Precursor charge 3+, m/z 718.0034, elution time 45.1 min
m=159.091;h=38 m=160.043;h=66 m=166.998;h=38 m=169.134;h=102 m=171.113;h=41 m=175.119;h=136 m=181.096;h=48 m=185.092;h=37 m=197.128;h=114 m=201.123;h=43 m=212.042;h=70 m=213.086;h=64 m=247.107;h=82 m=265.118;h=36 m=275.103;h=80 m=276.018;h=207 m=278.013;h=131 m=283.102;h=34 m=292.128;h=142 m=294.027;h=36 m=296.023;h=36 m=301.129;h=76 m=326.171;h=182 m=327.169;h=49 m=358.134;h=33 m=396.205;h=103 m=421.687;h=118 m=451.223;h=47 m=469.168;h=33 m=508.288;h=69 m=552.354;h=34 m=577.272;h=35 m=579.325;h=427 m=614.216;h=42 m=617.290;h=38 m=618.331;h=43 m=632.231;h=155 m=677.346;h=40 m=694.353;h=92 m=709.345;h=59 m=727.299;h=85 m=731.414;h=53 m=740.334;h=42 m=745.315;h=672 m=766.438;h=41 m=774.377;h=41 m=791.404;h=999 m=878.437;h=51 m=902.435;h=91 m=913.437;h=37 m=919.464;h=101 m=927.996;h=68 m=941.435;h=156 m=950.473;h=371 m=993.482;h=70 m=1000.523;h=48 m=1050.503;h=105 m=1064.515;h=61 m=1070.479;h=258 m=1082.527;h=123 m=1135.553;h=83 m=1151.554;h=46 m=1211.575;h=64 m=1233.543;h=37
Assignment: HYSEDLPVEYQPDAGYLR
Match probability: 0.99
Runners-up: nothing close
Monoisotopic mass: 2150.9909 Da
Bonds covered: 12 of 17
Annotated peaks: 169.134 -> internal PV-CO | 175.119 -> y1 | 185.092 -> internal PD-CO | 197.128 -> internal PV | 213.086 -> internal PD | 292.128 -> internal YQ | 301.129 -> b2 | 326.171 -> internal DLP | 396.205 -> y7^2 | 421.687 -> b7^2 | 508.288 -> y4 | 579.325 -> y5 | 614.216 -> b5-H2O | 617.290 -> internal PVEYQ | 632.231 -> b5 | 694.353 -> y6 | 727.299 -> b6-H2O | 745.315 -> b6 | 774.377 -> y7-NH3 | 791.404 -> y7 | 902.435 -> y8-NH3 | 913.437 -> a8 | 919.464 -> y8 | 941.435 -> b8 | 1064.515 -> y9-H2O | 1070.479 -> b9 | 1082.527 -> y9 | 1211.575 -> y10 | 1233.543 -> b10

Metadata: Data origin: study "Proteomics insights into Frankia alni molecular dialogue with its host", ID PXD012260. The biological source of the sample is Frankia alni ACN14a. Proteins briefly run into SDS-PAGE, excised as a single band, trypsin-digested; peptides analysed by nanoLC-MS/MS on a Q Exactive HF. Sample conditions: strain: ACN14a. Protease used: trypsin.